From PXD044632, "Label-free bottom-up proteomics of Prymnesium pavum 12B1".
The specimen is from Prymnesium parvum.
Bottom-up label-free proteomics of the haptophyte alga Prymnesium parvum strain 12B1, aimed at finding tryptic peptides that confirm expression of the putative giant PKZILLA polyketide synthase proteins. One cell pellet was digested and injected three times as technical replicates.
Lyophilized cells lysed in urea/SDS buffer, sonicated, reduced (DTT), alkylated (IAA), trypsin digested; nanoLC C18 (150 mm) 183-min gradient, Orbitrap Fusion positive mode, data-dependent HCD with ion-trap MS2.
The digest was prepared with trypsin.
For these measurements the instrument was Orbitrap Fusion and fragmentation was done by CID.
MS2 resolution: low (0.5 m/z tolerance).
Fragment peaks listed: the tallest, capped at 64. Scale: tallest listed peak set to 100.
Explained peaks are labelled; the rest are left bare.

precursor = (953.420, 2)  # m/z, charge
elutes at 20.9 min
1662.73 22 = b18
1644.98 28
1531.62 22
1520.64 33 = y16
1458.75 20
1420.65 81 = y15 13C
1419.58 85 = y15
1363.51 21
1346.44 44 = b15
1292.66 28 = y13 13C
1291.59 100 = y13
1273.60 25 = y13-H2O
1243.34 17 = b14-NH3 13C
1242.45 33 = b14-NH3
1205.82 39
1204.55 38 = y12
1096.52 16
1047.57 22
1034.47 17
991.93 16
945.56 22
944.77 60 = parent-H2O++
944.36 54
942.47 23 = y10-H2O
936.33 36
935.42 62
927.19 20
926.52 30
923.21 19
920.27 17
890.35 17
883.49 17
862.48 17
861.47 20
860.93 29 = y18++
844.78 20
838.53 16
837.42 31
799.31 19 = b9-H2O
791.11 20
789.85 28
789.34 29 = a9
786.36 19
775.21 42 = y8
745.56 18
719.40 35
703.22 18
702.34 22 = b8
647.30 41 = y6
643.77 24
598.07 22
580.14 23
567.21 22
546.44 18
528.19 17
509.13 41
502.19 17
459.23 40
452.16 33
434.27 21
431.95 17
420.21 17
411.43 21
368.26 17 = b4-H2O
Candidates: {"QGEATGASDEGQGASQSTPK": "near certain, 99%"}
Theoretical neutral mass: 1904.8348 Da | Intensity explained: 42% | Bond coverage: 9 of 19 | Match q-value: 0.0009 | Taxon: Prymnesium parvum | Observed mass: 1904.825 Da